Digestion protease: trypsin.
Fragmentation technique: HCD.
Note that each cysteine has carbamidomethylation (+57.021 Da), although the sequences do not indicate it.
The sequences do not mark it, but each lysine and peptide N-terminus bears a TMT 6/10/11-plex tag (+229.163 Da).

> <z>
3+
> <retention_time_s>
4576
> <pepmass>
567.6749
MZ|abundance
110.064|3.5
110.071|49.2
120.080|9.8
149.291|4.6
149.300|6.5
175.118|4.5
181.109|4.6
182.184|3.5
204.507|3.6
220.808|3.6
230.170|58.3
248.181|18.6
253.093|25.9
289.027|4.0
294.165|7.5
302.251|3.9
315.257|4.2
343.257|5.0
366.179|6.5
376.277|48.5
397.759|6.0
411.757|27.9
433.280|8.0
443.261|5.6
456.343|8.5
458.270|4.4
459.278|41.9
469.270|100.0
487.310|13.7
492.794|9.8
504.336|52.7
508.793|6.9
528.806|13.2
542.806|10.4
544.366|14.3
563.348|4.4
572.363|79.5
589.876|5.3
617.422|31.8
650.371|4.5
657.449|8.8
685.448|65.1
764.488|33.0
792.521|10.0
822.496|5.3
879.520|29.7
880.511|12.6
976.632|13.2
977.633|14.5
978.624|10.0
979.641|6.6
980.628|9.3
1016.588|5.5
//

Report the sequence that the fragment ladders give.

Precursor (3+) at m/z 567.6749: neutral mass 1700.003 Da.

The y series is read from the C-terminus and starts from water plus a proton (19.018):
y1 376.277: +357.259 = K(+229.16)
y2 504.336: +128.059 = Q
y3 617.422: +113.086 = L/I
y4 764.488: +147.066 = F
y5 879.520: +115.032 = D
From the end of the y ladder to the whole peptide (MH+): 821.49 = a gap, not read here

b series, N-terminal residue first, counted from a proton (1.007):
b2 459.278: +458.271 = maybe Q + T, after taking off the terminal +229.16; order not shown
b3 572.363: +113.085 = L/I
b4 685.448: +113.085 = L/I

Given the precursor mass, the b ion at 685.448 and the y ion at 879.520 break bonds that are 137.05 apart: H

The steps fix [458.271 Da]LLHDFLQK, where a mass stands for residues that they leave open. Leu and Ile weigh the same, so both are written L.

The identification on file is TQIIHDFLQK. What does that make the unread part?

(tmt)-TQ accounts for the 458.271 gap (calc. 458.269).
The peptide's calculated mass is 1700.003 Da.

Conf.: 0.99
Peak annotations: 110.071 [H immonium]; 120.080 [F immonium]; 230.170 [whole tag]; 253.093 [int. HD]; 366.179 [int. IHD]; 376.277 [y1]; 411.757 [b5^2+]; 459.278 [b2]; 469.270 [b6^2+]; 487.310 [y2-NH3]; 504.336 [y2]; 508.793 [y6^2+]; 542.806 [b7^2+]; 544.366 [a3]; 572.363 [b3]; 617.422 [y3]; 657.449 [a4]; 685.448 [b4]; 764.488 [y4]; 879.520 [y5]